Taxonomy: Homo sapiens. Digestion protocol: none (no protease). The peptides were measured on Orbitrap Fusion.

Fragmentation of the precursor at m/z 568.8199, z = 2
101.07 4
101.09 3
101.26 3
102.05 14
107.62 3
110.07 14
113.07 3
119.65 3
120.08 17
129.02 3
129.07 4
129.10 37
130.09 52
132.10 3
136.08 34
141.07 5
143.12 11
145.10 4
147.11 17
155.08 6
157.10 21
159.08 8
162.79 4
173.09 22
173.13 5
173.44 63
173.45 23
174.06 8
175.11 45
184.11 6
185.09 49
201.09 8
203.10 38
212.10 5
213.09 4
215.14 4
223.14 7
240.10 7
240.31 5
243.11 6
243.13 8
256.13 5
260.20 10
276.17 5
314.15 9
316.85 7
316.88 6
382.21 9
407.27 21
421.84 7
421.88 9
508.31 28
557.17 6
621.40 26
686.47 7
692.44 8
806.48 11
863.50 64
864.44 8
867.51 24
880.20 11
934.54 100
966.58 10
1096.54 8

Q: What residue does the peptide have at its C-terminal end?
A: Residue: lysine (K).

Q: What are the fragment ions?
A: y1 at 147.11; y2 at 260.20; y3 at 407.27; y4 at 508.31; y5 at 621.40; y6 at 692.44; y7 at 806.48; y8 at 863.50; y9 at 934.54; b2 at 203.10; y1-18 at 129.10; y1-17 at 130.09; b2-18 at 185.09; b3-18 at 256.13; a2 at 175.11; int. AG-28 at 101.07; int. AG at 129.07; int. TA-28 at 145.10; int. TA-18 at 155.08; int. TA at 173.09; int. LT at 215.14; int. AGN at 243.11; int. AGNA at 314.15; F immonium at 120.08

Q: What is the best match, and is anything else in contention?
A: TTAGNALTFLK (near certain)

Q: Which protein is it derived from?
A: Interleukin-9 (IL9, P15248), residues 116 to 126.

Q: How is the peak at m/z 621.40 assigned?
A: The peak at m/z 621.40 comes from y5, that is, the last 5 residues (LTFLK), charge 1+.

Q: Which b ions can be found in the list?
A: b2.